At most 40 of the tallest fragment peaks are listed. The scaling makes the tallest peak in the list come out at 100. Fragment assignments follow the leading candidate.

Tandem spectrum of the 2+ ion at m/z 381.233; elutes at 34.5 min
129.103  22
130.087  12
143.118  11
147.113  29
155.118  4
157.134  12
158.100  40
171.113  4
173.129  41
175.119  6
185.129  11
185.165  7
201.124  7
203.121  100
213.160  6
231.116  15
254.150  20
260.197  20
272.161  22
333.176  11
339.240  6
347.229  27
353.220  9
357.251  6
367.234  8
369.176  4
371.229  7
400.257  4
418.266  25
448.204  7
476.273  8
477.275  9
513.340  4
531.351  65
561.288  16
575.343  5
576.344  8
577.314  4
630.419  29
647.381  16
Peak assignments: y1 +K 147.113 | y2 +I 260.197 | y3 +S 347.229 | y4 +A 418.266 | y5 +L 531.351 | y6 +V 630.419 | b2 +MV 231.116 | y1-H2O 129.103 | y1-NH3 130.087 | y4-H2O 400.257 | y4-NH3 2+ 201.124 | y5-H2O 513.340 | a2 203.121 | int LA-CO 157.134 | int LA 185.129 | int VL-CO 185.165 | int VL 213.160 | int LAS-H2O 254.150 | int LAS 272.161 | int VLAS 371.229
Best candidate: MVLASIK 0.99
Calculated mass: 760.4517 Da; Bond coverage: 6 of 6; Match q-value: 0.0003; Precursor neutral mass: 760.451 Da

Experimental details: In terms of species, the sample is from Moorella thermoacetica ATCC 39073. Recorded for this sample: strain: ATCC 39073. Digestion was done with trypsin. Fragmentation was carried out by HCD, with Orbitrap Fusion Lumos as the instrument.